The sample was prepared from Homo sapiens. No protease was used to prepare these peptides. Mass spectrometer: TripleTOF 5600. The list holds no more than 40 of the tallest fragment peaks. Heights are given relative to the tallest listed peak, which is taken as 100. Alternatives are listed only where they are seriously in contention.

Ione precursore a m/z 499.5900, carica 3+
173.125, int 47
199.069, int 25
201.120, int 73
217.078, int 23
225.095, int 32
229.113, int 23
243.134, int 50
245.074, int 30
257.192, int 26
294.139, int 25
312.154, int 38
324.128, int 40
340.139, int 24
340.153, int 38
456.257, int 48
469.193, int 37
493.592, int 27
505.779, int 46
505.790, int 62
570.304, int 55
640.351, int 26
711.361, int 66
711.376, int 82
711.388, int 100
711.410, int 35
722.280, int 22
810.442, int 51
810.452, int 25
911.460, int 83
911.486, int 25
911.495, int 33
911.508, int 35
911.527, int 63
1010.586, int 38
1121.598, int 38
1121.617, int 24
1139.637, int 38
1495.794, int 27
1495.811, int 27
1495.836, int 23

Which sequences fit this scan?
EDLEVTVADHIQK
Match probability: 0.99
Next best: none found

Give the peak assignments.
201.12	VT internal
217.08	a2
243.13	LE internal
245.07	b2
312.15	y5-NH3++
324.13	ADH internal
340.15	b3-H2O
456.26	y8++
469.19	b4-H2O
493.59	precursor-H2O+++
505.79	y9++
570.30	y10++
640.35	y5
711.38	y6
810.44	y7
911.50	y8
1010.59	y9
1121.60	y10-H2O
1139.64	y10

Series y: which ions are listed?
y5, y6, y7, y8, y9 and y10.

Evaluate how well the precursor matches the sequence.
The theoretical m/z is 499.5912, which gives an error of -2.4 ppm.

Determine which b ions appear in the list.
b2.